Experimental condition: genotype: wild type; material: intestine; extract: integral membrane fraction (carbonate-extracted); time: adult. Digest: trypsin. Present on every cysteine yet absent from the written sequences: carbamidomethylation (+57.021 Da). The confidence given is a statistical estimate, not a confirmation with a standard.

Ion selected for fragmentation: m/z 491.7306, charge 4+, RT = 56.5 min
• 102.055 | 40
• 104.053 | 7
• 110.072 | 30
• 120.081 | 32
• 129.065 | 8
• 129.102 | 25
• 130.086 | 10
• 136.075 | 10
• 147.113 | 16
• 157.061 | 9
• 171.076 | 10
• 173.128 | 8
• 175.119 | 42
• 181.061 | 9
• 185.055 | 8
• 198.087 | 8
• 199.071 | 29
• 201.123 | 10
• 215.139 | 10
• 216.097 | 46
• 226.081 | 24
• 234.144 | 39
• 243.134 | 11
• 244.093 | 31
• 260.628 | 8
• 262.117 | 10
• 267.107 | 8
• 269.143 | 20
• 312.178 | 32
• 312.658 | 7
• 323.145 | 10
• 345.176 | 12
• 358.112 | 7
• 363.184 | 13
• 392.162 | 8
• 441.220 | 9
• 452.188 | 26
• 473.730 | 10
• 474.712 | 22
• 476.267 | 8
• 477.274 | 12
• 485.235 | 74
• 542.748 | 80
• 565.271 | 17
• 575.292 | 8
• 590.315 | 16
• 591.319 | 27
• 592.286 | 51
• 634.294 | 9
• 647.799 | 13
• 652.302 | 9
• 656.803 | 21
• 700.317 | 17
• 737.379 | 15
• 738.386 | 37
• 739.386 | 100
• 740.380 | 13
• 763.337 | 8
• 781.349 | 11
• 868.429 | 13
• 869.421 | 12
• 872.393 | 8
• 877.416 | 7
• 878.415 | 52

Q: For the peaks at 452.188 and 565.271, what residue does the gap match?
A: The residue mass of leucine or isoleucine (L/I) is 113.084, which matches the gap of 113.083.

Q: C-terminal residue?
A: R (arginine).

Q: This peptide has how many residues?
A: It contains 16 residues.

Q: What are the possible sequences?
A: GQHELSEVDGRWEEHR (confident)

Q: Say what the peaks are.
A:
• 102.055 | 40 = imm. E
• 104.053 | 7 = ?
• 110.072 | 30 = imm. H
• 120.081 | 32 = ?
• 129.065 | 8 = ?
• 129.102 | 25 = ?
• 130.086 | 10 = ?
• 136.075 | 10 = ?
• 147.113 | 16 = ?
• 157.061 | 9 = ?
• 171.076 | 10 = ?
• 173.128 | 8 = ?
• 175.119 | 42 = y1
• 181.061 | 9 = ?
• 185.055 | 8 = ?
• 198.087 | 8 = ?
• 199.071 | 29 = ?
• 201.123 | 10 = ?
• 215.139 | 10 = ?
• 216.097 | 46 = ?
• 226.081 | 24 = ?
• 234.144 | 39 = ?
• 243.134 | 11 = ?
• 244.093 | 31 = ?
• 260.628 | 8 = ?
• 262.117 | 10 = ?
• 267.107 | 8 = ?
• 269.143 | 20 = ?
• 312.178 | 32 = y2
• 312.658 | 7 = ?
• 323.145 | 10 = b3
• 345.176 | 12 = ?
• 358.112 | 7 = ?
• 363.184 | 13 = ?
• 392.162 | 8 = ?
• 441.220 | 9 = y3
• 452.188 | 26 = b4
• 473.730 | 10 = ?
• 474.712 | 22 = ?
• 476.267 | 8 = ?
• 477.274 | 12 = ?
• 485.235 | 74 = y7²⁺
• 542.748 | 80 = y8²⁺
• 565.271 | 17 = b5
• 575.292 | 8 = ?
• 590.315 | 16 = ?
• 591.319 | 27 = ?
• 592.286 | 51 = y9²⁺
• 634.294 | 9 = b6-H2O
• 647.799 | 13 = y10-H2O²⁺
• 652.302 | 9 = b6
• 656.803 | 21 = y10²⁺
• 700.317 | 17 = y11²⁺
• 737.379 | 15 = ?
• 738.386 | 37 = ?
• 739.386 | 100 = ?
• 740.380 | 13 = ?
• 763.337 | 8 = b7-H2O
• 781.349 | 11 = b7
• 868.429 | 13 = ?
• 869.421 | 12 = ?
• 872.393 | 8 = ?
• 877.416 | 7 = ?
• 878.415 | 52 = ?
Looks chimeric with: NEFNLESK/2 at m/z 490.74, with y1 at 147.113 | y2 at 234.144 | b2 at 244.093 | y3 at 363.184 | y4 at 476.267 | y5 at 590.315 | y6 at 737.379